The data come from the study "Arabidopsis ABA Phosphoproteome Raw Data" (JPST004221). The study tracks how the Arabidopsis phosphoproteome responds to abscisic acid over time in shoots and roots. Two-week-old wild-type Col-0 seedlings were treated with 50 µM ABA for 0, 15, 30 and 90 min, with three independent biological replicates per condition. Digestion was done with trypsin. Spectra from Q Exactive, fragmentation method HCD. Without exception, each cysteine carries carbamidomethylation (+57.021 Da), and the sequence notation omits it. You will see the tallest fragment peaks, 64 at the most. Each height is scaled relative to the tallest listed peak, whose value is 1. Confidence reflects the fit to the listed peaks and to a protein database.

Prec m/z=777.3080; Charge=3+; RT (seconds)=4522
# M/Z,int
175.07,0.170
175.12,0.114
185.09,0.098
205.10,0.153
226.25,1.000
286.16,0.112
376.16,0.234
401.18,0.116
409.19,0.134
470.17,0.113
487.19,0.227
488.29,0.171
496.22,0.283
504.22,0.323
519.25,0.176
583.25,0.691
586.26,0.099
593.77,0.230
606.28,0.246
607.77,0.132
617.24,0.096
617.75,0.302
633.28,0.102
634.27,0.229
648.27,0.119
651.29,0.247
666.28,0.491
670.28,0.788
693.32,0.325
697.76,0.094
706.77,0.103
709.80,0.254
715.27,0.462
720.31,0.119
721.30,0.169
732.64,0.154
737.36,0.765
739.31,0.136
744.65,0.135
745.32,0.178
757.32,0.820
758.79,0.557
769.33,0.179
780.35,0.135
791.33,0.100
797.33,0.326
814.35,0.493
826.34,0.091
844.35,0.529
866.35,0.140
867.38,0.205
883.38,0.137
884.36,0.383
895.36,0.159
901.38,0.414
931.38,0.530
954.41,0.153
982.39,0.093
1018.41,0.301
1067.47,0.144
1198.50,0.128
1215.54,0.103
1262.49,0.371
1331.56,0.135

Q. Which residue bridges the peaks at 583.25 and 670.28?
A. It works out to 87.03, which fits serine (S) (residue mass 87.03).

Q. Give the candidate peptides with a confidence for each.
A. FGGNQFYSPS(+79.97)FSSSSSSSSM(+15.99)R
Conf.: fairly confident

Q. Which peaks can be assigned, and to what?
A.
* 175.12 = y1 +R
* 409.19 = y3 +SM(+15.99)
* 496.22 = y4 +S
* 583.25 = y5 +S
* 670.28 = y6 +S
* 757.32 = y7 +S
* 844.35 = y8 +S
* 931.38 = y9 +S
* 1018.41 = y10 +S
* 715.27 = y13++ +PS(+79.97)F
* 758.79 = y14++ +S
* 205.10 = b2 +FG
* 376.16 = b4 +GN
* 504.22 = b5 +Q
* 651.29 = b6 +F
* 814.35 = b7 +Y
* 901.38 = b8 +S
* 519.25 = y5-CH4SO
* 606.28 = y6-CH4SO
* 693.32 = y7-CH4SO
* 739.31 = y7-H2O
* 780.35 = y8-CH4SO
* 826.34 = y8-H2O
* 867.38 = y9-CH4SO
* 954.41 = y10-CH4SO
* 617.75 = y12-H3PO4++
* 1331.56 = y13-H3PO4
* 666.28 = y13-H3PO4++
* 709.80 = y14-H3PO4++
* 791.33 = y15-H3PO4++
* 487.19 = b5-NH3
* 633.28 = b6-H2O
* 634.27 = b6-NH3
* 797.33 = b7-NH3
* 883.38 = b8-H2O
* 884.36 = b8-NH3
* 1067.47 = b10-H3PO4
* 744.65 = prec-H3PO4+++
* 175.07 = int. SS
* 185.09 = int. SP

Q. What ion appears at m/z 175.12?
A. m/z 175.12: y1, the last residue (R), charge 1+.

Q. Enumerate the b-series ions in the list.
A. b2, b4, b5, b6, b7 and b8.

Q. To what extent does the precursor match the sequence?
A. The theoretical value, m/z 777.3071, yields a relative error of +1.2 ppm.

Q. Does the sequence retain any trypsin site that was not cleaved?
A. No.